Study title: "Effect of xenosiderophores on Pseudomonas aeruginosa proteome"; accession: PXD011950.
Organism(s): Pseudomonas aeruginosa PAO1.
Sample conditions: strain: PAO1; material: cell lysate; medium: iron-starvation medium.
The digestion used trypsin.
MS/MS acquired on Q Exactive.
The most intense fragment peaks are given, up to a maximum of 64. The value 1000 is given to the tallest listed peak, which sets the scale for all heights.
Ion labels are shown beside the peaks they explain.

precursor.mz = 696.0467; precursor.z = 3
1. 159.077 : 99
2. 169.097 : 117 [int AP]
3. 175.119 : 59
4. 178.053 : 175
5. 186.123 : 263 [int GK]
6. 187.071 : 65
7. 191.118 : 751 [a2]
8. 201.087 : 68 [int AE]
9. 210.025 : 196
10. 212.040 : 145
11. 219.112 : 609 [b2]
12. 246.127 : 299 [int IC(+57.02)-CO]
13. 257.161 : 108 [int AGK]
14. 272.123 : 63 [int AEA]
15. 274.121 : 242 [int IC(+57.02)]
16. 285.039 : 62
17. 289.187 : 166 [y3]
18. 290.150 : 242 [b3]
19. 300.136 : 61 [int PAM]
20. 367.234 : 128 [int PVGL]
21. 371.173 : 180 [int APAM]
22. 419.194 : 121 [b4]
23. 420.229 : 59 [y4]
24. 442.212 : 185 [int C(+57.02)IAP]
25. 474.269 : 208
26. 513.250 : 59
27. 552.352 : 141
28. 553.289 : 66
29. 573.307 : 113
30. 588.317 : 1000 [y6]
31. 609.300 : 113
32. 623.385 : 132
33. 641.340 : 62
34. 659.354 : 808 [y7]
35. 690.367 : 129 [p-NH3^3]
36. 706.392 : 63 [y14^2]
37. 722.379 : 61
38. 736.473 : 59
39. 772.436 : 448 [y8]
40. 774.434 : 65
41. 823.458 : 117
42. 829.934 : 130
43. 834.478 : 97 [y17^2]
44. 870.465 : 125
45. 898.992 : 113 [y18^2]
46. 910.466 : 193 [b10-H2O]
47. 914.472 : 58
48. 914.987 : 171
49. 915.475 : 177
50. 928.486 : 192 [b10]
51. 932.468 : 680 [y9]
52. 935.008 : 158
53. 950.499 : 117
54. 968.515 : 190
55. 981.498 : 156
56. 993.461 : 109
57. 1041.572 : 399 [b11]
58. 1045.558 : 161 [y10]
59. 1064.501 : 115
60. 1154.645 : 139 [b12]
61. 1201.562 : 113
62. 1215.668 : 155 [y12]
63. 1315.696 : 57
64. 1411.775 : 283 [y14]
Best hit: AFAEAGKPVGLIC(+57.02)IAPAMAAK
Certainty: very high
Mods: carbamidomethylation on C13 | Error: +3.2 ppm | Intensity explained: 70% | Bond coverage: 13 of 20 | Protein match: Glyoxalase (PA5245, Q9HTU9) | Protein positions: 124-144 | Precursor neutral mass: 2085.118 Da